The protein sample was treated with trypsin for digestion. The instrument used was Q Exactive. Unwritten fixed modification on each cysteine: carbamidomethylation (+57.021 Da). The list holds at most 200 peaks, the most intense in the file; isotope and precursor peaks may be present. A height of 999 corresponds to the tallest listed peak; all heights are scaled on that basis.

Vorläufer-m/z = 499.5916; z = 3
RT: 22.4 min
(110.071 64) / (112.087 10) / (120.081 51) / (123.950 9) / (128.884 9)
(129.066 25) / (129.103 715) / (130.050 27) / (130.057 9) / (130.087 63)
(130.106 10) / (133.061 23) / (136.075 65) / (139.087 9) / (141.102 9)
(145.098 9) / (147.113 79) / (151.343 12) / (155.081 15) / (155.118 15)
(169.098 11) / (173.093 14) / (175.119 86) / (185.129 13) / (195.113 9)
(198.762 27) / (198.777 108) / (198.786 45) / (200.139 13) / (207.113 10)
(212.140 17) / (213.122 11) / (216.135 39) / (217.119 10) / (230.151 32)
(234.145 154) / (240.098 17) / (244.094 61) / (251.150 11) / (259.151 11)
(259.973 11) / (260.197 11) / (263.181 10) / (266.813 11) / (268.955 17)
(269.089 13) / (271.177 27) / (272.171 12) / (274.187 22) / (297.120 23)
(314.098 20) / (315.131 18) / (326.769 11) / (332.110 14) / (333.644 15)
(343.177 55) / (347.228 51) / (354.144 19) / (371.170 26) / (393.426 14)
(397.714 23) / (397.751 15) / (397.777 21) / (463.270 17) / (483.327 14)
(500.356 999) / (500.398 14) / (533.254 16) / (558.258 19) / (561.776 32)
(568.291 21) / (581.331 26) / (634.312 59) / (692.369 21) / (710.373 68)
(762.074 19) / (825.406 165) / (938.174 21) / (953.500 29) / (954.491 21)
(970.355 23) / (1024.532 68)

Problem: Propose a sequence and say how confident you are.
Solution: TKDQAKDESFLSK (prob. 0.99)

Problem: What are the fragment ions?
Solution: 129.103: y_1-H2O | 825.406: y_7 | 234.145: y_2 | 147.113: y_1 | 1024.532: y_9 | 710.373: y_6 | 130.087: y_1-NH3 | 634.312: y_11^2 | 120.081: imm F | 347.228: y_3 | 216.135: y_2-H2O | 230.151: b_2 | 953.500: y_8 | 581.331: y_5 | 692.369: y_6-H2O | 568.291: y_10-NH3^2 | 314.098: internal DES-H2O | 315.131: internal DQA | 212.140: b_2-H2O | 173.093: b_3^2 | 332.110: internal DES | 213.122: b_2-NH3 | 217.119: y_2-NH3

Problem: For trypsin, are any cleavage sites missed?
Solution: The number of missed sites is 2: after K2 and K6.

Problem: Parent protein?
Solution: Xanthine dehydrogenase family protein molybdopterin-binding subunit (FUT82_16260, A0AAE6IWP8, Treponema phagedenis), residues 531 to 543; it is shared, with other genes numbering 1.

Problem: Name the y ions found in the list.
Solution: y1, y2, y3, y5, y6, y7, y8, y9 and y11.